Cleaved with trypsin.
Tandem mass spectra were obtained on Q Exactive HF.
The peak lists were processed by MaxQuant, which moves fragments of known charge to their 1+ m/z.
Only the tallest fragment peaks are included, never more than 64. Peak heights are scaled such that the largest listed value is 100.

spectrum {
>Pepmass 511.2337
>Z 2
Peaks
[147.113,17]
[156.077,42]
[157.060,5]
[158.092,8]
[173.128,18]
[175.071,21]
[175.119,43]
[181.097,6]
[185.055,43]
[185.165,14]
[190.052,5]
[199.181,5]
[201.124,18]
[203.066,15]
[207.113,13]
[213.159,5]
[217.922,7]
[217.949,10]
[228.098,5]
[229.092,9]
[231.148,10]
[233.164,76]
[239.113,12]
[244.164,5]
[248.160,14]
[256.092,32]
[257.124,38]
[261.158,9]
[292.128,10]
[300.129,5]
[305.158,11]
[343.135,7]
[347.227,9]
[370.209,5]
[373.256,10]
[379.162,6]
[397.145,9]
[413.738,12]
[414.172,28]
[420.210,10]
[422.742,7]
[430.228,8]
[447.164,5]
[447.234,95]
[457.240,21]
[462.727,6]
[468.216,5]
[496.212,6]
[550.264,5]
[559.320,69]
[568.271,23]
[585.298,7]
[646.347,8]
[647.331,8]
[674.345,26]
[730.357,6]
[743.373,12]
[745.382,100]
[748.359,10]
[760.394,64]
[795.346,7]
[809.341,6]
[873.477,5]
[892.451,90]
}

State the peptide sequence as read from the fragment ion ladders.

Taking the precursor at m/z 511.2337 with its charge of 2+, we get a neutral mass of 1020.453 Da.

Start at 19.018 (water plus a proton) and follow the y series from the C-terminus:
y1 156.077: +137.059 = H
y2 257.124: +101.047 = T
y3 370.209: +113.085 = L/I
y4 457.240: +87.031 = S
y5 585.298: +128.058 = Q
y6 748.359: +163.061 = Y
The whole peptide (MH+) lies 273.10 above the last y ion, matching a gap consistent with S + W

Reading, N- to C-terminus: (273.10 Da)YQSLTH (unresolved stretches are given as masses). L is written for L/I.

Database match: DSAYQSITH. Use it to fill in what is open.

DSA weighs 273.096, for the gap of 273.10.
Peptide mass: 1020.451 Da (calculated).

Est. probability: 0.99
Ion assignments: 156.077 -> y1, 175.071 -> a2, 185.055 -> b2-18, 203.066 -> b2, 239.113 -> y2-18, 256.092 -> b3-18, 257.124 -> y2, 370.209 -> y3, 379.162 -> internal YQS, 430.228 -> internal QSIT, 457.240 -> y4, 568.271 -> y5-17, 585.298 -> y5, 730.357 -> y6-18, 748.359 -> y6